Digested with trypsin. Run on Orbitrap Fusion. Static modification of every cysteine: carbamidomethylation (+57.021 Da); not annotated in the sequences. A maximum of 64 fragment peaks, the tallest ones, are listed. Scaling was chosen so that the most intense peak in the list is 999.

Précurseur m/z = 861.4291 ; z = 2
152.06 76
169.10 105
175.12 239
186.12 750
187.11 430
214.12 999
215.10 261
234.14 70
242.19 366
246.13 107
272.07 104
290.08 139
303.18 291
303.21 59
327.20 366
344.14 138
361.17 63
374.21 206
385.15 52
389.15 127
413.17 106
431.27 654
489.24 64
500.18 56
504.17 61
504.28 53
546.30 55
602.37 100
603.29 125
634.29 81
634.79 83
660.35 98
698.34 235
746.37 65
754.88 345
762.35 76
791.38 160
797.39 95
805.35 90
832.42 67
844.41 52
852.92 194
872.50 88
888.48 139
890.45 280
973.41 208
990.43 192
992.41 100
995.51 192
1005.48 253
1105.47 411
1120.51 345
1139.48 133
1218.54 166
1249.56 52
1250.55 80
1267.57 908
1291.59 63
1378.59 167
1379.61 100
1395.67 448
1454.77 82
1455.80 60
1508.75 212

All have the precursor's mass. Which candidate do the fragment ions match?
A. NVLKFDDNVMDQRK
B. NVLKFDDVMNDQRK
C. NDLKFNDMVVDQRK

Best fit: B
Compare the matched b and y ions: 17 for A, 19 for B and 4 for C.

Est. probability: 0.90
Assignments: 303.21 y2 | 431.27 y3 | 546.30 y4 | 660.35 y5 | 791.38 y6 | 890.45 y7 | 1005.48 y8 | 1120.51 y9 | 1267.57 y10 | 634.29 y10++ | 1395.67 y11 | 698.34 y11++ | 1508.75 y12 | 754.88 y12++ | 214.12 b2 | 327.20 b3 | 602.37 b5 | 832.42 b7 | 1291.59 b11 | 1249.56 y10-H2O | 1250.55 y10-NH3 | 746.37 y12-NH3++ | 186.12 a2 | 852.92 p-NH3++ | 187.11 internal DV-CO | 215.10 internal DV | 242.19 internal LK | 504.28 internal LKFD | 634.79 y10++ isotope